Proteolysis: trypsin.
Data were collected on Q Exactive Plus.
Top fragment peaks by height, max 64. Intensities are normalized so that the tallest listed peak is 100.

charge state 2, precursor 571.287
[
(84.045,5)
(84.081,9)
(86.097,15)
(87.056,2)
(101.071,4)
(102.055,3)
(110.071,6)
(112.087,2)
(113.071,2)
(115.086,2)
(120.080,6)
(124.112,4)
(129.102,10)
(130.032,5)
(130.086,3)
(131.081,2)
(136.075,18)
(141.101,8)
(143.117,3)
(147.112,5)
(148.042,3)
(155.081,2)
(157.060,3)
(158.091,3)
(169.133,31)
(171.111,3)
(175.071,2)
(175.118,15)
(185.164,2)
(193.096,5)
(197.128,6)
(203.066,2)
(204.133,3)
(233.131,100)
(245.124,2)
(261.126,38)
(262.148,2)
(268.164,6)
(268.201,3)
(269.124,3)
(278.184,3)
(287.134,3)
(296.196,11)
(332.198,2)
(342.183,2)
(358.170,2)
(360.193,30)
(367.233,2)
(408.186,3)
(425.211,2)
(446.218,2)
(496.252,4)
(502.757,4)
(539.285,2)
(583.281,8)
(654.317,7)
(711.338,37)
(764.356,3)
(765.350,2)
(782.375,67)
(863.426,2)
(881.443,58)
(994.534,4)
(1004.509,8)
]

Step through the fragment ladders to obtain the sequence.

Charge 2+ and m/z 571.287 put the neutral mass of the precursor at 1140.559 Da.

y series, C-terminal residue first, counted from water plus a proton (19.018):
y1 175.118: +156.100 = R
y2 262.148: +87.030 = S
y3 425.211: +163.063 = Y
y4 496.252: +71.041 = A
y5 583.281: +87.029 = S
y6 654.317: +71.036 = A
y7 711.338: +57.021 = G
y8 782.375: +71.037 = A
y9 881.443: +99.068 = V
y10 994.534: +113.091 = L/I
Mass difference, last y ion to MH+: 147.03 = M(+15.99)

b series | from N-terminus | start H+ (1.007):
b2 261.126: +260.119 = a gap consistent with L/I + M(+15.99), or P + Y
b3 360.193: +99.067 = V

Peptide match M[Oxidation]IVAGASAYSR; calc. mass 1140.560 Da. The ladders do not distinguish L from I.

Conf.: 0.99
Fragment matches: 175.118 is y1, 262.148 is y2, 425.211 is y3, 496.252 is y4, 583.281 is y5, 654.317 is y6, 711.338 is y7, 782.375 is y8, 881.443 is y9, 994.534 is y10, 261.126 is b2, 360.193 is b3, 158.091 is y1-17, 245.124 is y2-17, 408.186 is y3-17, 765.350 is y8-17, 863.426 is y9-18, 197.128 is b2-64, 296.196 is b3-64, 342.183 is b3-18, 367.233 is b4-64, 233.131 is a2, 332.198 is a3, 539.285 is parent-64(2+), 143.117 is int(VA-28), 171.111 is int(VA), 287.134 is int(AGAS), 86.097 is imm(L/I), 112.087 is imm(R-17), 136.075 is imm(Y)